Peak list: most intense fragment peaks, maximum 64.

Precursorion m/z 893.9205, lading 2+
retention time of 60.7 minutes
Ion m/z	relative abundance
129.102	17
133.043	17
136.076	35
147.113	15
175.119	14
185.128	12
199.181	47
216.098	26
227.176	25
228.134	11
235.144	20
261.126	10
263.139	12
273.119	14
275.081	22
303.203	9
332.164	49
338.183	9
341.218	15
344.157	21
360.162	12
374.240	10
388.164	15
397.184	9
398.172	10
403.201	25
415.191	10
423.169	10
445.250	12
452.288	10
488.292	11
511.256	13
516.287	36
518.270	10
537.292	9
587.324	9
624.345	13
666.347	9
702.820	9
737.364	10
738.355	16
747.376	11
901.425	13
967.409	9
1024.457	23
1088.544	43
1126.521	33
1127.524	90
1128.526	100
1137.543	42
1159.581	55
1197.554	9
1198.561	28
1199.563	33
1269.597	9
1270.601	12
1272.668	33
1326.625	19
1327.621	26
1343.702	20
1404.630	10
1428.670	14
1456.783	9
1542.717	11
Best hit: VYC[Carbamidomethyl]NILENN[Deamidated]EYAGVK
Certainty: low
Next best: VYC[Carbamidomethyl]NILEN[Deamidated]NEYAGVK, very low
Protein: NosD copper-binding protein (Esi_0395_0016, D7G073); Position in protein: 338-352; Species: Ectocarpus siliculosus
Identified fragments (best match): 129.102 y1-H2O | 133.043 imm(C(cam)) | 136.076 imm(Y) | 147.113 y1 | 235.144 a2 | 263.139 b2 | 303.203 y3 | 374.240 y4 | 423.169 b3 | 666.347 y6 | 1024.457 y9 | 1137.543 y10

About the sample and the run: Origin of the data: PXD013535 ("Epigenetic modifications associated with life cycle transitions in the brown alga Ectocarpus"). The sample derives from Ectocarpus siliculosus. Recorded for this sample: strain: Ec32; material: histones from isolated nuclei; extract: acid-extracted histones, SDS-PAGE gel band, protease digest. Digestion of the proteins employed trypsin. MS2 spectra: HCD, acquired on Q Exactive HF-X.